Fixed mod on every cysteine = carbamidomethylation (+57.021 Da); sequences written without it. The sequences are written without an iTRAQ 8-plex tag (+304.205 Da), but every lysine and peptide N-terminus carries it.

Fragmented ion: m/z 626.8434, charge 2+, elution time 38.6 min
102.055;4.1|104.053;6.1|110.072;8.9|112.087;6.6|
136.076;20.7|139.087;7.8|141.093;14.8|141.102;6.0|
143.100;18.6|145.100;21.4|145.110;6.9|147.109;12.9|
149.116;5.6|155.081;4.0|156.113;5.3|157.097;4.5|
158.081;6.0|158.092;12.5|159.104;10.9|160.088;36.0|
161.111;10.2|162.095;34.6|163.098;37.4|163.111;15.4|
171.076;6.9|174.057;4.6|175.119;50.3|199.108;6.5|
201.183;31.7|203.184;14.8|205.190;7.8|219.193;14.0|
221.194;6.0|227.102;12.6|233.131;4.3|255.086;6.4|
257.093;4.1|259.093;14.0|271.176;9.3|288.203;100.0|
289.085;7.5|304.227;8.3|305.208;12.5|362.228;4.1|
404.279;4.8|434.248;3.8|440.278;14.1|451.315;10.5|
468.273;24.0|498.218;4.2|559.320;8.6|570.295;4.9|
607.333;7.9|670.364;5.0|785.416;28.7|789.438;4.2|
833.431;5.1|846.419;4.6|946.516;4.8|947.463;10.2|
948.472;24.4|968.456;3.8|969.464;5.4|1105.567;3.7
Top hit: YPEVGDLR [90%]
Mods: only the fixed ones; Chemical formula: C49[13C]7H89N14[15N]O17; Precursor mass error: -3.5 ppm; Bonds covered: 4 of 7; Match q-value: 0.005; Protein: Transmembrane protein 43 (TMEM43, Q9BTV4); Residues: 233-240; Organism: Homo sapiens; Neutral mass: 1251.672 Da
Peak identities:
102.055;4.1 <E immonium>|104.053;6.1 <n/a>|110.072;8.9 <n/a>|112.087;6.6 <R-NH3 immonium>|
136.076;20.7 <Y immonium>|139.087;7.8 <n/a>|141.093;14.8 <n/a>|141.102;6.0 <n/a>|
143.100;18.6 <n/a>|145.100;21.4 <n/a>|145.110;6.9 <n/a>|147.109;12.9 <n/a>|
149.116;5.6 <n/a>|155.081;4.0 <n/a>|156.113;5.3 <n/a>|157.097;4.5 <n/a>|
158.081;6.0 <n/a>|158.092;12.5 <y1-NH3>|159.104;10.9 <n/a>|160.088;36.0 <n/a>|
161.111;10.2 <n/a>|162.095;34.6 <n/a>|163.098;37.4 <n/a>|163.111;15.4 <n/a>|
171.076;6.9 <n/a>|174.057;4.6 <n/a>|175.119;50.3 <y1>|199.108;6.5 <n/a>|
201.183;31.7 <n/a>|203.184;14.8 <n/a>|205.190;7.8 <n/a>|219.193;14.0 <n/a>|
221.194;6.0 <n/a>|227.102;12.6 <n/a>|233.131;4.3 <n/a>|255.086;6.4 <n/a>|
257.093;4.1 <n/a>|259.093;14.0 <n/a>|271.176;9.3 <y2-NH3>|288.203;100.0 <y2>|
289.085;7.5 <n/a>|304.227;8.3 <n/a>|305.208;12.5 <n/a>|362.228;4.1 <n/a>|
404.279;4.8 <n/a>|434.248;3.8 <n/a>|440.278;14.1 <a1>|451.315;10.5 <n/a>|
468.273;24.0 <b1>|498.218;4.2 <PEVGD internal>|559.320;8.6 <y5>|570.295;4.9 <n/a>|
607.333;7.9 <n/a>|670.364;5.0 <n/a>|785.416;28.7 <y7>|789.438;4.2 <n/a>|
833.431;5.1 <n/a>|846.419;4.6 <n/a>|946.516;4.8 <n/a>|947.463;10.2 <n/a>|
948.472;24.4 <n/a>|968.456;3.8 <n/a>|969.464;5.4 <n/a>|1105.567;3.7 <n/a>

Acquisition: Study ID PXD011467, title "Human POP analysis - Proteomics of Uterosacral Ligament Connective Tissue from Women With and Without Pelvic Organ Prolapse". Sampled organism(s): Homo sapiens. The sample: material: uterosacral ligament connective tissue. The proteins underwent trypsin digestion. The mass spectrometer was Q Exactive.